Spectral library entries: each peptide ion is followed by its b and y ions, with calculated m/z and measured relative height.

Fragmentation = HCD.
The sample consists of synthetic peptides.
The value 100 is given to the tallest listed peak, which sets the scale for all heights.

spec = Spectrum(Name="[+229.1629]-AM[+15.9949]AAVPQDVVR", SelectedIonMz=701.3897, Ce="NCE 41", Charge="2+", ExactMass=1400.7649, m_z=[175.119, 274.187, 301.207, 373.256, 448.243, 488.283, 519.280, 590.317, 616.341, 689.385, 713.394, 812.462, 883.500, 954.537, 1029.524], rel=[84.7, 11.2, 43.9, 100.0, 7.1, 9.2, 11.2, 32.6, 2.0, 28.6, 51.0, 14.3, 23.5, 47.9, 3.1], annotation=["y1", "y2", "b1", "y3", "b2", "y4", "b3", "b4", "y5", "b5", "y6", "y7", "y8", "y9", "b8"])

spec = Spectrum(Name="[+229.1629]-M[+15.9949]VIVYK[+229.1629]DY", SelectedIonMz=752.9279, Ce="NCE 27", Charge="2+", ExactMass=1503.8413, m_z=[377.206, 476.274, 589.358, 604.878, 654.366, 662.391, 688.427, 817.429, 851.490, 916.498, 1029.582, 1128.650], rel=[49.0, 32.0, 37.0, 28.0, 43.0, 100.0, 29.0, 83.0, 11.0, 96.0, 83.0, 71.0], annotation=["b1", "b2", "b3", "b6^2", "y3", "b7^2", "b4", "y4", "b5", "y5", "y6", "y7"])

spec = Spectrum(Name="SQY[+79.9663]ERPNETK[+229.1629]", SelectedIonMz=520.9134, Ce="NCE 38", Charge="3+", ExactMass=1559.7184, m_z=[216.098, 376.276, 409.234, 477.323, 487.285, 551.806, 606.366, 673.321, 720.409, 737.350, 817.462], rel=[23.0, 29.0, 8.0, 19.0, 13.0, 28.0, 9.0, 100.0, 4.0, 3.0, 11.0], annotation=["b2", "y1", "y5^2", "y2", "y6^2", "y7^2", "y3", "y8^2", "y4", "y9^2", "y5"])

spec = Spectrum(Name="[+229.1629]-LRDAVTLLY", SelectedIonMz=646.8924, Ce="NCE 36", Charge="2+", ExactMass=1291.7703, m_z=[182.081, 295.165, 343.213, 343.254, 392.748, 443.271, 499.813, 556.355, 614.382, 685.419, 784.488, 885.536, 950.531, 998.620, 1111.704], rel=[18.0, 20.0, 5.0, 2.0, 11.0, 77.0, 100.0, 49.0, 9.0, 5.0, 14.0, 55.0, 1.0, 67.0, 11.0], annotation=["y1", "y2", "b4^2", "b1", "b5^2", "b6^2", "b7^2", "b8^2", "b3", "b4", "b5", "b6", "y8", "b7", "b8"])

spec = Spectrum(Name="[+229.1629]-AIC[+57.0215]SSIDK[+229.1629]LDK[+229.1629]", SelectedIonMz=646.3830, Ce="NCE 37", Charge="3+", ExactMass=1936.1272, m_z=[301.207, 376.276, 414.291, 481.326, 491.303, 538.839, 574.322, 595.381, 604.387, 638.897, 661.354, 667.381, 682.414, 723.923, 748.386, 762.429, 781.437, 818.971, 861.470, 961.645, 976.497, 1076.672], rel=[52.0, 97.0, 30.0, 100.0, 22.0, 9.0, 11.0, 5.0, 17.0, 8.0, 8.0, 19.0, 13.0, 7.0, 13.0, 32.0, 50.0, 26.0, 13.0, 7.0, 50.0, 4.0], annotation=["b1", "y1", "b2", "y4^2", "y2", "y5^2", "b3", "y6^2", "y3", "y7^2", "b4", "b8^2", "y8^2", "b9^2", "b5", "y9^2", "b10^2", "y10^2", "b6", "y4", "b7", "y5"])

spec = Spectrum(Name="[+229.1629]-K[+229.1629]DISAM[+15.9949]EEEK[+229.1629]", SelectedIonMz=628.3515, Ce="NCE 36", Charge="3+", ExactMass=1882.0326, m_z=[294.218, 351.731, 376.276, 408.273, 451.789, 487.308, 505.318, 560.825, 625.347, 634.361, 689.868, 702.455, 754.389, 763.404, 902.571, 910.439, 973.608, 981.476, 1068.508, 1181.592], rel=[2.0, 100.0, 20.0, 21.0, 35.0, 37.0, 23.0, 11.0, 11.0, 22.0, 9.0, 9.0, 5.0, 25.0, 3.0, 2.0, 6.0, 2.0, 2.0, 2.0], annotation=["b1^2", "b2^2", "y1", "b3^2", "b4^2", "b5^2", "y2", "b6^2", "b7^2", "y3", "b8^2", "b2", "b9^2", "y4", "b4", "y5", "b5", "y6", "y7", "y8"])

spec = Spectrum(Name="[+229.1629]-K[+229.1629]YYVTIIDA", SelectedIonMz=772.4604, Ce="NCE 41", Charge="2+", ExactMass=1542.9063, m_z=[205.082, 318.166, 506.815, 557.339, 587.428, 613.881, 727.937, 750.491, 913.555, 1012.623, 1113.671], rel=[9.6, 2.4, 91.5, 100.0, 20.5, 8.4, 2.4, 10.8, 16.9, 10.8, 8.4], annotation=["y2", "y3", "b4^2", "b5^2", "b1", "b6^2", "b8^2", "b2", "b3", "b4", "b5"])

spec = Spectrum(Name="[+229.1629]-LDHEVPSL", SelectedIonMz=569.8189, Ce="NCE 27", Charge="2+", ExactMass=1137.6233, m_z=[110.071, 219.134, 316.187, 362.695, 412.229, 415.255, 458.281, 460.756, 504.272, 595.340, 724.383, 823.451], rel=[1.0, 5.0, 100.0, 22.0, 24.0, 4.0, 5.0, 5.0, 7.0, 4.0, 21.0, 90.0], annotation=["imm. H", "y2", "y3", "b4^2", "b5^2", "y4", "b2", "b6^2", "b7^2", "b3", "b4", "b5"])

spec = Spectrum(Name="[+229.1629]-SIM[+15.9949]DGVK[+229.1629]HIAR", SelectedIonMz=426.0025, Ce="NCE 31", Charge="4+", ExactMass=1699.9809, m_z=[175.119, 246.156, 248.653, 285.190, 317.202, 318.213, 337.220, 359.240, 375.563, 424.575, 427.282, 430.286, 448.257, 476.816, 496.299, 505.327, 562.841, 577.322, 603.352, 636.358, 692.349, 749.370], rel=[31.1, 31.1, 33.3, 20.0, 21.1, 5.6, 81.1, 40.0, 5.6, 2.2, 100.0, 76.7, 5.6, 21.1, 42.2, 48.9, 56.7, 8.9, 17.8, 4.4, 15.6, 17.8], annotation=["y1", "y2", "y4^2", "y5^3", "b1", "y6^3", "y7^3", "y3", "y8^3", "y9^3", "y5^2", "b2", "b8^3", "y6^2", "y4", "y7^2", "y8^2", "b3", "b7^2", "y9^2", "b4", "b5"])

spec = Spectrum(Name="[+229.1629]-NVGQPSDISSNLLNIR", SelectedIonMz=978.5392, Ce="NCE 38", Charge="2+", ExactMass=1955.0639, m_z=[175.119, 288.203, 344.213, 402.246, 443.282, 500.303, 515.330, 628.362, 725.414, 742.457, 812.446, 829.489, 916.521, 927.473, 1029.605, 1040.557, 1127.589, 1144.632, 1214.621, 1231.664, 1328.717, 1441.748, 1456.775, 1513.797, 1612.865, 1781.959], rel=[29.0, 7.0, 100.0, 6.0, 38.0, 44.0, 4.0, 72.0, 5.0, 5.0, 6.0, 6.0, 10.0, 26.0, 39.0, 6.0, 4.0, 4.0, 2.0, 4.0, 36.0, 1.0, 1.0, 12.0, 4.0, 1.0], annotation=["y1", "y2", "b1", "y3", "b2", "b3", "y4", "b4", "b5", "y6", "b6", "y7", "y8", "b7", "y9", "b8", "b9", "y10", "b10", "y11", "y12", "b12", "y13", "y14", "y15", "b15"])

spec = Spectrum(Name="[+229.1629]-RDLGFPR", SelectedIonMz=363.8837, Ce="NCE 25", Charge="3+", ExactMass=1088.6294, m_z=[136.589, 175.119, 193.639, 210.124, 238.634, 251.153, 272.172, 307.695, 336.206, 409.740, 419.240, 458.266, 476.262, 589.346, 671.404, 704.373, 818.472], rel=[6.0, 25.0, 17.0, 5.0, 1.0, 100.0, 44.0, 5.0, 17.0, 65.0, 16.0, 7.0, 48.0, 31.0, 2.0, 5.0, 3.0], annotation=["y2^2", "y1", "b1^2", "y3^2", "y4^2", "b2^2", "y2", "b3^2", "b4^2", "b5^2", "y3", "b6^2", "y4", "y5", "b4", "y6", "b5"])

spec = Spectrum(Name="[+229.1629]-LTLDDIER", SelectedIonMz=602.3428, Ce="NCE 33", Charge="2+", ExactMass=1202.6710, m_z=[175.119, 304.162, 343.254, 417.246, 444.302, 532.273, 557.386, 647.299, 672.413, 760.384, 787.440, 861.431, 900.524, 1029.567], rel=[54.0, 4.0, 22.0, 73.0, 11.0, 44.0, 8.0, 5.0, 43.0, 6.0, 100.0, 24.0, 19.0, 25.0], annotation=["y1", "y2", "b1", "y3", "b2", "y4", "b3", "y5", "b4", "y6", "b5", "y7", "b6", "b7"])

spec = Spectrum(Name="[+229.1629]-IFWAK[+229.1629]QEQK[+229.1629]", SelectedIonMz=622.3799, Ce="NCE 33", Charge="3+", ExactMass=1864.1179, m_z=[343.254, 376.276, 490.323, 504.334, 552.852, 559.850, 595.369, 616.881, 633.377, 676.402, 681.403, 688.409, 745.432, 747.439, 761.435, 761.943], rel=[100.0, 38.5, 38.5, 46.1, 23.1, 23.1, 38.5, 15.4, 30.8, 15.4, 30.8, 38.5, 15.4, 15.4, 23.1, 61.5], annotation=["b1", "y1", "b2", "y2", "b5^2", "y5^2", "y6^2", "b6^2", "y3", "b3", "b7^2", "y7^2", "b8^2", "b4", "y4", "y8^2"])